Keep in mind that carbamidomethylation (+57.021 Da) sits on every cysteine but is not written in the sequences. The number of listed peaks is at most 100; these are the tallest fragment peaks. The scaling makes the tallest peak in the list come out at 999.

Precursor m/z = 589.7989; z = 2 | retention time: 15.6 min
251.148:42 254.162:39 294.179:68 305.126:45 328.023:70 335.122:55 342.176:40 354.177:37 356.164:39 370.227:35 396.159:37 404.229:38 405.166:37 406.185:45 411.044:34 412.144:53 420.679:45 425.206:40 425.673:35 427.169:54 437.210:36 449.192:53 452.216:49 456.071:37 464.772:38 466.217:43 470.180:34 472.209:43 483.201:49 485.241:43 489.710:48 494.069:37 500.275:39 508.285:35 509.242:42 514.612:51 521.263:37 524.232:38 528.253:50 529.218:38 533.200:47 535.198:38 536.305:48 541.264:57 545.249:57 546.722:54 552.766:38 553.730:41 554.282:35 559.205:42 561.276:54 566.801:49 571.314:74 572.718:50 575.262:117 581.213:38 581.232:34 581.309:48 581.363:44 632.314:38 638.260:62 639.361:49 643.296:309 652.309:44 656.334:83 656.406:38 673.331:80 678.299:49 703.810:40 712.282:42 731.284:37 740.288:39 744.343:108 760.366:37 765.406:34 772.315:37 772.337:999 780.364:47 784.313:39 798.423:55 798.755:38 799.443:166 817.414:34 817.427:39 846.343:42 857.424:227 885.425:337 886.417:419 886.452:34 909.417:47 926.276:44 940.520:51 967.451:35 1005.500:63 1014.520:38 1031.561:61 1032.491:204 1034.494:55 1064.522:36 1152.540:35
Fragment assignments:
294.179	y2 +FK
536.305	y4 +EI
780.364	y6 +ED
909.417	y7 +E
643.296	b5
772.337	b6 +E
885.425	b7 +I
1032.491	b8 +F
744.343	a6
857.424	a7
Peptide candidates:
1. LREEDEIFK - very high, 99%
Molecular formula: C52H83N13O18
Bond coverage: 6 of 8
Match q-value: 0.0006
Stretches of unproven order: L1-R2, E4-D5

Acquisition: The sample: organism: Macaca fascicularis; material: sperm. Protease for the digest: trypsin. Instrument of acquisition: timsTOF Pro.